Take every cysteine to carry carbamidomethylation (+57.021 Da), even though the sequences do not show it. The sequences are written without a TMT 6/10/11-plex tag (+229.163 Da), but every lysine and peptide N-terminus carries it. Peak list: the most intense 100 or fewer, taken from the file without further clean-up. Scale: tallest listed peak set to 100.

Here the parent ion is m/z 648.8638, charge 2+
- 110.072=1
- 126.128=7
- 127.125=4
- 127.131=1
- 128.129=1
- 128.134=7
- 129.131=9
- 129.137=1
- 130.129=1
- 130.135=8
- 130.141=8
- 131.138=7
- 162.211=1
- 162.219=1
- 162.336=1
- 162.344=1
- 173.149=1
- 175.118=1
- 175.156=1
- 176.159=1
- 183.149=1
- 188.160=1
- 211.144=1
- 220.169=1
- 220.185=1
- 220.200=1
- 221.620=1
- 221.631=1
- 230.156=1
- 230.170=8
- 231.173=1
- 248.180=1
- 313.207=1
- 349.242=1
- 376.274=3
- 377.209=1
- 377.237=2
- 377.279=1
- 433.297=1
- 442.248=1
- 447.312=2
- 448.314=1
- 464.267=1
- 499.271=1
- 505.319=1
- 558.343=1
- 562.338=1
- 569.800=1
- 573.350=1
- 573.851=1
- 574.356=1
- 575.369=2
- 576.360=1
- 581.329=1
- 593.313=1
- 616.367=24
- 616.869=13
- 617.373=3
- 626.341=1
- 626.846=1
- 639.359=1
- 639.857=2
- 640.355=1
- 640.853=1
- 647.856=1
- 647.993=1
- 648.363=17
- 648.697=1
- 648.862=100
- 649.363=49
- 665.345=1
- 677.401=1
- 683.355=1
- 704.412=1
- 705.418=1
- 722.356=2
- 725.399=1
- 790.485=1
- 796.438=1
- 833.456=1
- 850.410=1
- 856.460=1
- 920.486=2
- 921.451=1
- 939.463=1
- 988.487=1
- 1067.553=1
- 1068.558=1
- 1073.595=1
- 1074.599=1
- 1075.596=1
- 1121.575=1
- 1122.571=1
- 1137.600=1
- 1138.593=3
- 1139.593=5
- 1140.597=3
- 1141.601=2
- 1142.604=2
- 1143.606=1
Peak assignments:
y1 +K 376.274
y2 +A 447.312
y3 +Q 575.369
y4 +E 704.412
y5 +E 833.456
y6 +S 920.486
b1 +F 377.237
b2 +S 464.267
b3 +E 593.313
b4 +E 722.356
b5 +Q 850.410
b6 +A 921.451
y3-NH3 558.343
a1 349.242
precursor-H2O(2+) 639.857
precursor(2+) 648.862
cleaved tag 230.170
tag reporter 126.128
tag reporter 127.125
tag reporter 127.131
tag reporter 128.129
tag reporter 128.134
tag reporter 129.131
tag reporter 129.137
tag reporter 130.129
tag reporter 130.135
tag reporter 130.141
tag reporter 131.138
cleaved tag isotope 231.173
y1 isotope 377.279
y2 isotope 448.314
precursor-H2O(2+) isotope 640.355
precursor-H2O(2+) 2nd isotope 640.853
precursor(2+) isotope 649.363
y4 isotope 705.418
Match: FSEEQAK
Estimated confidence: 99%
Modified residues: only the fixed ones | Chemical formula: C52[13C]8H95N11[15N]2O18 | Calculated monoisotopic mass: 1295.7127 Da | Matched intensity: 70% | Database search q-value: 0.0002 | Source protein: TolC family protein (DQK91_01455, A0A6P1ZLE0) | Location: 191-197 | Residues the ladder does not order: none

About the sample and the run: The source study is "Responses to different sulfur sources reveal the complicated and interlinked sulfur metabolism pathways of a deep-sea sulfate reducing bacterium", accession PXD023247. Taxon: Oceanidesulfovibrio marinus. Conditions of this sample: run type: fraction series; strain: CS1; material: cells. Proteolysis: trypsin. Note that the data were acquired on Q Exactive Plus with HCD fragmentation.